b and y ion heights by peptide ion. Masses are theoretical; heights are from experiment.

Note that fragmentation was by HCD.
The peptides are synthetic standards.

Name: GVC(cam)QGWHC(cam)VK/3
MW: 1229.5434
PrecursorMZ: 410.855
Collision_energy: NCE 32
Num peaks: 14
147.113 93 y1
157.097 81 b2
246.181 99 y2
272.139 16 y4^2+
317.128 5 b3
365.179 4 y5^2+
393.689 17 y6^2+
406.212 86 y3
457.719 4 y7^2+
537.734 39 y8^2+
543.271 100 y4
729.350 21 y5
786.372 92 y6
914.430 5 y7

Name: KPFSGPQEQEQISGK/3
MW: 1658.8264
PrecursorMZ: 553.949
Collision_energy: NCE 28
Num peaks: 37
147.113 6 y1
204.134 23 y2
226.155 13 b2
259.142 2 b5^2+
266.658 1 y5^2+
291.166 70 y3
307.668 8 b6^2+
331.179 1 y6^2+
371.698 18 b7^2+
373.223 21 b3
395.209 7 y7^2+
404.250 34 y4
436.219 21 b8^2+
459.730 2 y8^2+
460.255 11 b4
500.248 12 b9^2+
517.277 100 b5
532.309 39 y5
564.770 10 b10^2+
572.286 7 y10^2+
600.796 2 y11^2+
614.330 17 b6
628.799 8 b11^2+
661.352 80 y6
685.341 3 b12^2+
717.847 1 y13^2+
728.857 2 b13^2+
742.388 60 b7
757.368 3 b14^2+
766.373 2 y14^2+
789.410 53 y7
871.431 27 b8
918.453 47 y8
999.489 7 b9
1046.511 4 y9
1128.532 4 b10
1256.591 3 b11

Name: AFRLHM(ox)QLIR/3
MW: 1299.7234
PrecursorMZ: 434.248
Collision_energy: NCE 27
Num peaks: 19
175.119 27 y1
219.113 2 b2
288.203 30 y2
313.182 100 b5^2+
338.694 22 y5^2+
375.214 29 b3
386.700 36 b6^2+
401.287 65 y3
450.729 29 b7^2+
463.766 5 y7^2+
488.298 16 b4
507.271 12 b8^2+
529.346 92 y4
541.816 33 y8^2+
615.350 32 y9^2+
625.357 86 b5
676.381 36 y5
772.392 5 b6
900.451 2 b7

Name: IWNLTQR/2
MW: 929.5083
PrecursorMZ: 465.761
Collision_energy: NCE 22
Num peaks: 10
175.119 2 y1
300.171 38 b2
303.178 3 y2
404.225 14 y3
409.219 12 y6^2+
414.214 10 b3
517.309 14 y4
527.298 3 b4
631.352 100 y5
817.432 24 y6

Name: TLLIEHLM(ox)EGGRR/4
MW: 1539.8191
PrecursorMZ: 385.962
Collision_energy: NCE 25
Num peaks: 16
130.085 3 y3^3+
175.119 29 y1
215.139 23 b2
223.135 6 y4^2+
324.500 12 y8^3+
361.174 4 y6^2+
367.514 7 y9^3+
405.208 30 y10^3+
417.716 10 y7^2+
442.903 80 y11^3+
480.598 7 y12^3+
486.246 34 y8^2+
550.767 100 y9^2+
574.306 1 y5
607.309 43 y10^2+
663.851 6 y11^2+

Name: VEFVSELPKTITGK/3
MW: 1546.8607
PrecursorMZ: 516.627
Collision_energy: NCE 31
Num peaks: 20
147.113 6 y1
204.134 11 y2
229.118 69 b2
305.182 13 y3
372.734 10 y7^2+
376.187 10 b3
418.266 5 y4
429.276 8 y8^2+
493.798 4 y9^2+
519.314 9 y5
537.314 66 y10^2+
586.848 40 y11^2+
647.409 5 y6
660.382 69 y12^2+
724.903 24 y13^2+
744.461 100 y7
857.545 23 y8
986.588 11 y9
1073.620 63 y10
1172.688 6 y11

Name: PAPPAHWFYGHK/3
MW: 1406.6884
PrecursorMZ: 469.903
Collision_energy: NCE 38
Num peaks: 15
147.113 100 y1
169.097 93 b2
266.150 51 b3
284.172 52 y2
341.193 26 y3
434.240 14 b5
487.735 14 y7^2+
504.257 25 y4
534.259 8 b9^2+
571.780 13 y9^2+
620.307 14 y10^2+
651.325 43 y5
837.404 30 y6
974.463 12 y7
1142.553 17 y9

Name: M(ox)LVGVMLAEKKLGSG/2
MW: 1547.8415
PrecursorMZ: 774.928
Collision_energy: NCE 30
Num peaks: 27
163.071 7 y2
261.127 83 b2
333.177 8 y4
360.195 100 b3
417.217 27 b4
461.272 32 y5
516.285 24 b5
517.289 8 y10^2+
566.823 5 y11^2+
589.367 41 y6
595.334 22 y12^2+
608.843 7 b11^2+
644.868 57 y13^2+
647.326 13 b6
665.385 20 b12^2+
693.896 11 b13^2+
701.410 13 y14^2+
718.409 30 y7
737.412 9 b14^2+
760.410 10 b7
789.446 66 y8
831.447 7 b8
902.531 43 y9
1033.571 64 y10
1132.639 12 y11
1189.661 74 y12
1288.729 33 y13

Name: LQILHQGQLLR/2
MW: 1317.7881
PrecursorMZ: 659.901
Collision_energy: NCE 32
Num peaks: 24
175.119 13 y1
242.150 100 b2
288.203 4 y2
355.234 41 b3
401.287 4 y3
426.246 37 y7^2+
459.761 1 b8^2+
468.318 6 b4
482.788 16 y8^2+
529.346 2 y4
539.330 22 y9^2+
586.367 34 y5
603.359 9 y10^2+
605.377 8 b5
714.426 51 y6
733.436 6 b6
790.457 3 b7
851.485 87 y7
918.516 3 b8
964.569 57 y8
1031.600 3 b9
1077.653 41 y9
1144.684 2 b10
1205.711 2 y10

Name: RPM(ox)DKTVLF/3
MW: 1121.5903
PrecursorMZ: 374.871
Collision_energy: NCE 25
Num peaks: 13
166.086 100 y1
201.102 2 b3^2+
254.161 7 b2
279.170 5 y2
322.663 2 b5^2+
373.187 7 b6^2+
401.197 3 b3
422.721 30 b7^2+
479.263 12 b8^2+
516.224 8 b4
644.318 18 b5
745.366 9 b6
844.435 5 b7

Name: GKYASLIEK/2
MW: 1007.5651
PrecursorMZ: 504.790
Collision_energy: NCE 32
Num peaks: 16
147.113 13 y1
186.124 58 b2
276.155 18 y2
349.187 17 b3
389.239 15 y3
412.232 1 y7^2+
420.224 5 b4
476.279 6 y8^2+
502.324 6 y4
507.256 1 b5
589.356 23 y5
620.340 6 b6
660.393 47 y6
733.424 3 b7
823.456 100 y7
862.467 2 b8

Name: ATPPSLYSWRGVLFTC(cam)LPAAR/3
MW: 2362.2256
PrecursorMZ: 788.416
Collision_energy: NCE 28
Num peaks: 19
173.092 11 b2
175.119 4 y1
414.246 7 y4
468.242 1 y8^2+
527.330 1 y5
680.880 1 y12^2+
687.361 5 y6
773.919 4 y13^2+
788.408 100 y7
788.420 100 b14^2+
817.435 11 y14^2+
898.967 15 y15^2+
935.477 6 y8
955.509 8 y16^2+
999.025 15 y17^2+
1047.551 57 y18^2+
1048.561 36 y9
1059.546 5 b19^2+
1096.078 47 y19^2+

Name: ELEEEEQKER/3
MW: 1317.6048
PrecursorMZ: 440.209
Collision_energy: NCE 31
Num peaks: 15
175.119 72 y1
216.632 2 y3^2+
243.134 14 b2
280.661 16 y4^2+
304.162 69 y2
345.182 16 y5^2+
409.704 63 y6^2+
432.257 74 y3
474.225 77 y7^2+
538.746 100 y8^2+
560.315 73 y4
595.288 10 y9^2+
689.358 66 y5
818.400 50 y6
947.443 8 y7

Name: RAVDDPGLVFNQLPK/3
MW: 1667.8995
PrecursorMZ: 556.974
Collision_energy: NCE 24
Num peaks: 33
147.113 4 y1
244.166 35 y2
279.138 1 b5^2+
327.214 1 b3
327.664 3 b6^2+
356.175 8 b7^2+
357.250 6 y3
373.713 12 y6^2+
412.717 22 b8^2+
423.248 23 y7^2+
442.241 3 b4
462.251 14 b9^2+
479.790 4 y8^2+
485.308 4 y4
535.785 3 b10^2+
556.827 38 y10^2+
557.268 30 b5
592.807 2 b11^2+
599.351 28 y5
654.321 1 b6
656.836 15 b12^2+
711.342 92 b7
713.378 12 b13^2+
746.420 100 y6
761.904 1 b14^2+
824.426 88 b8
845.488 50 y7
923.495 18 b9
958.572 4 y8
1015.594 4 y9
1070.563 2 b10
1184.606 1 b11
1312.664 1 b12